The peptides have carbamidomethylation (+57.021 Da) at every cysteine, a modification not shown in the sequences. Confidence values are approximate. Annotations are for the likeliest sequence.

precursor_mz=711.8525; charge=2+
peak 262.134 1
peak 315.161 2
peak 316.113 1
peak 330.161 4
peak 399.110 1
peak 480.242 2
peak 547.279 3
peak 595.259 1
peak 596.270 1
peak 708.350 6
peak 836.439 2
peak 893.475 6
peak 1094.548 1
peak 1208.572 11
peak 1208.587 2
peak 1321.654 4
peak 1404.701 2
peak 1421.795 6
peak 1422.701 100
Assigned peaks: 262.134 is y2; 480.242 is y4; 595.259 is y5; 708.350 is y6; 836.439 is y7; 893.475 is y8; 547.279 is y10^2; 1208.587 is y11; 1321.654 is y12; 330.161 is b3; 315.161 is y3-H2O; 596.270 is y11-NH3^2; 1422.701 is p; 316.113 is internal DAE
Top candidate: TLDAEGKIDFADK
ID confidence: 99%
Mods: none
Precursor error: -9.4 ppm
Bond coverage: 9 of 12
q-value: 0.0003
Observed mass: 1421.690 Da

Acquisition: Proteins were subjected to digestion with trypsin.